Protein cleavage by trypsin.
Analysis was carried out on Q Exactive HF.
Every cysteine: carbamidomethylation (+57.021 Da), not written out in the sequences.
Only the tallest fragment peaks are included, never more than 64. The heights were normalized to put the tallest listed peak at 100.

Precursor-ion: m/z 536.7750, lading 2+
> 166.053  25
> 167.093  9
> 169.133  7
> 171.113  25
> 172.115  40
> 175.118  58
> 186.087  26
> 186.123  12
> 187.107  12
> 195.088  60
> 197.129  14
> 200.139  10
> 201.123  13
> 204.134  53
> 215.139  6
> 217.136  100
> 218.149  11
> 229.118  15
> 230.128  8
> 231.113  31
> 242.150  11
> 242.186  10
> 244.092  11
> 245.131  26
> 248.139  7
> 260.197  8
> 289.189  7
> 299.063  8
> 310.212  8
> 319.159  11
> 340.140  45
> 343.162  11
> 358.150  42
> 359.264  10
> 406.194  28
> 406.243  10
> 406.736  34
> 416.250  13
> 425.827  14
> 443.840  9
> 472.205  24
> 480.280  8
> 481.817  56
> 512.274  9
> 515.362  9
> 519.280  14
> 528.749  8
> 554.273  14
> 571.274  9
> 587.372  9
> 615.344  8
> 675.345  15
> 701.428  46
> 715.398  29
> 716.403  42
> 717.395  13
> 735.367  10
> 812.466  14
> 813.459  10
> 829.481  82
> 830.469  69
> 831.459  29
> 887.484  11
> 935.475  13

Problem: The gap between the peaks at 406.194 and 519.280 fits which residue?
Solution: With a residue mass of 113.084, leucine or isoleucine (L/I) matches the gap of 113.086.

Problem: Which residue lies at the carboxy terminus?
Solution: K (lysine).

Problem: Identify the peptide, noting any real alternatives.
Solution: HGYPVLSDGK, probability 0.99

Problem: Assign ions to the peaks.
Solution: {"y2": 204.134, "y3": 319.159, "y4": 406.194, "y5": 519.280, "y7": 715.398, "y9": 935.475, "b2": 195.088, "b3": 358.150, "b5": 554.273, "y2-H2O": 186.123, "y2-NH3": 187.107, "b3-H2O": 340.140, "a2": 167.093, "PVL internal": 310.212, "PVLSD internal": 512.274}

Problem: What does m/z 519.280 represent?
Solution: m/z 519.280 is y5: the last 5 residues (LSDGK), charge 1+.

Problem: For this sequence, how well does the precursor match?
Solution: The deviation from the calculated m/z of 536.7747 is +0.5 ppm.

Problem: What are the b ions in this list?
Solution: b2, b3 and b5.

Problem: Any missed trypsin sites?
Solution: Zero.